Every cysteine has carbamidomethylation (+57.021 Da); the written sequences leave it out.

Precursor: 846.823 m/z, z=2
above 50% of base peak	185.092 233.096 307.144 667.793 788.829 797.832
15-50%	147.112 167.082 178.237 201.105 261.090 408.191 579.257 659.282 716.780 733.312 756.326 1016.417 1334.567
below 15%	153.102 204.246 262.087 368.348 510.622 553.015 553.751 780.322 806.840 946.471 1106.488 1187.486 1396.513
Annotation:
y(1)	147.112
y(2)	307.144
y(3)	408.191
y(5)	579.257
y(11)^2	716.780
b(2)	261.090
y(9)-H3PO4	1106.488
y(9)-H3PO4^2	553.751
y(11)-H3PO4	1334.567
y(11)-H3PO4^2	667.793
y(12)-H3PO4^2	733.312
b(8)-H3PO4	1016.417
b(10)-H3PO4	1187.486
a(2)	233.096
precursor-H3PO4^2	797.832
TC internal	262.087
ID: EMPMCRQT[+79.9663]GNTCK
Conf.: very strong
Modified residues: phosphorylation on T8
Monoisotopic mass: 1691.6289 Da
Explained intensity: 62%
Backbone bonds with an ion: 5 of 12
From protein: Synaptophysin (Syp, Q62277)
Residues: 180-192
Taxon: Mus musculus
Order taken from the database: E1-M2, P3-T8, G9-N10

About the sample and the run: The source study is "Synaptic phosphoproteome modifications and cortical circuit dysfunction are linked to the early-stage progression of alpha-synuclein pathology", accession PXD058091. In terms of species, the sample is from Mus musculus. The sample: strain: C57; material: sensorimotor cortex homogenate; treatment: alpha-synuclein preformed fibrils; time: 3 months post-injection; extract: phosphopeptide enrichment (PolyMAC). Proteins were proteolysed with trypsin. Instrument = Orbitrap Fusion Lumos; fragmentation = HCD.